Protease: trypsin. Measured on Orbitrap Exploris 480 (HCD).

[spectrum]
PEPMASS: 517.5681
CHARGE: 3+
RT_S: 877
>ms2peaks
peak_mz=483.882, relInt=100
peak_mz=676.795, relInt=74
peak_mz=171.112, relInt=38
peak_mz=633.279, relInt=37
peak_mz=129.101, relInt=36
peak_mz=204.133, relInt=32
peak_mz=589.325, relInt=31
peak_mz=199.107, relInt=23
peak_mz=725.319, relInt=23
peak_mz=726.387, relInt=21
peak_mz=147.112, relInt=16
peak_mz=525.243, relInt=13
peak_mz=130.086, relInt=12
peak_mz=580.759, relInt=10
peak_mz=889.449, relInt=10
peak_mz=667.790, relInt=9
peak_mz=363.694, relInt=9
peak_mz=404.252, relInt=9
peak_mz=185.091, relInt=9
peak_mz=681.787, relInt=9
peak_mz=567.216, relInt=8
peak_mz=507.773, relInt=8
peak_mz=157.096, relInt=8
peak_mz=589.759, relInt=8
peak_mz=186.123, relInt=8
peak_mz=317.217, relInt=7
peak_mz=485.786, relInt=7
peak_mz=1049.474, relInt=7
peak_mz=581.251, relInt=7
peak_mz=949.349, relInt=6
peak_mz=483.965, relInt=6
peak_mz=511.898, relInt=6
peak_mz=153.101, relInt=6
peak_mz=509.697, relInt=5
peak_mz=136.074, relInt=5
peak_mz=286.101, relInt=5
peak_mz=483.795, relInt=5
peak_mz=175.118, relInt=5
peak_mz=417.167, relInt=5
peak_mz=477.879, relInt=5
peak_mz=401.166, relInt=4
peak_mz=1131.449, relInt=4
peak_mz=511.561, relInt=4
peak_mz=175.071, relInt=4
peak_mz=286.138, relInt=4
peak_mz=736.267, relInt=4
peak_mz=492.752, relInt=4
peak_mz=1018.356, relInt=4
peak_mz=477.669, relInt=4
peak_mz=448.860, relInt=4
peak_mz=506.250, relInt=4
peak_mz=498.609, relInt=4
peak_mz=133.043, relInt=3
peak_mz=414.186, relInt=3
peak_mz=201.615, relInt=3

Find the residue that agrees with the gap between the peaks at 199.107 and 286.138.
Delta = 87.031; match: serine (S) (residue mass 87.032).

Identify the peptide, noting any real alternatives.
TPSSEC(+57.02)YHGQSLGK
How sure: secure

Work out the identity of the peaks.
129.101 is y1-H2O | 130.086 is y1-NH3 | 133.043 is imm. C(cam) | 136.074 is imm. Y | 147.112 is y1 | 157.096 is int PS-CO | 171.112 is a2 | 175.071 is int SS | 185.091 is int PS | 186.123 is y2-H2O | 199.107 is b2 | 204.133 is y2 | 286.138 is b3 | 317.217 is y3 | 363.694 is y7^2+ | 401.166 is int PSSE | 404.252 is y4 | 483.882 is y13^3+ | 511.561 is p-H2O^3+ | 511.898 is p-H2O^3+ 13C | 525.243 is y9^2+ | 580.759 is y10-H2O^2+ | 581.251 is y10-NH3^2+ | 589.325 is y6 | 589.759 is y10^2+ | 633.279 is y11^2+ | 667.790 is y12-H2O^2+ | 676.795 is y12^2+ | 725.319 is y13^2+ | 726.387 is y7 | 889.449 is y8 | 1049.474 is y9